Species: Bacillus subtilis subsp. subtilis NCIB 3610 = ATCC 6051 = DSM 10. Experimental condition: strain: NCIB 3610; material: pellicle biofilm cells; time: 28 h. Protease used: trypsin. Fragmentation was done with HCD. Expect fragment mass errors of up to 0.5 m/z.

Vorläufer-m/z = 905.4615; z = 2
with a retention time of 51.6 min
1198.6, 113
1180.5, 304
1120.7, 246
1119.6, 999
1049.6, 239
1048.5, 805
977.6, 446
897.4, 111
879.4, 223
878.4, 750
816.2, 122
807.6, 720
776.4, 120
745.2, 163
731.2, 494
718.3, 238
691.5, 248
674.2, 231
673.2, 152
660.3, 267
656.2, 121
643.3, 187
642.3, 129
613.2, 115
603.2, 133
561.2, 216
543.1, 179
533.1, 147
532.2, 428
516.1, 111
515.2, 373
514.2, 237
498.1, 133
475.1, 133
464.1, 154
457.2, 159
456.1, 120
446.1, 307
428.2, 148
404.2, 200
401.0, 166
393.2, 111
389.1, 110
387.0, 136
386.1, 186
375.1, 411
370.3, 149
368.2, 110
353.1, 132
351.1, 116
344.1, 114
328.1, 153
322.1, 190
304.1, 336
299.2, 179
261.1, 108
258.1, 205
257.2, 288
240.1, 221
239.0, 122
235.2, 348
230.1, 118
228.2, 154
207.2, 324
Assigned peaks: 207.2 a2, 235.2 b2, 304.1 b3-H2O, 322.1 b3, 375.1 b4-H2O, 393.2 b4, 404.2 y3, 446.1 b5-H2O, 464.1 b5, 515.2 y4-NH3, 516.1 y4-NH3 13C, 532.2 y4, 533.1 y4 13C, 561.2 b6-NH3, 642.3 y5-H2O, 643.3 y5-NH3, 660.3 y5, 673.2 b7-H2O, 674.2 b7-NH3, 691.5 b7, 731.2 y6, 878.4 y7, 879.4 y7 13C, 977.6 y8, 1048.5 y9, 1049.6 y9 13C, 1119.6 y10, 1120.7 y10 13C
Top hit: SFSAANLAAVFAQQQEK (confidence 0.99)
Modified residues: none; Formula: C80H124N22O26; Monoisotopic mass: 1808.9057 Da; Bonds covered: 12 of 16; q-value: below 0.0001; Precursor neutral mass: 1808.908 Da; Residues whose order the peaks leave open: S1-F2, N6-L7, Q15-K17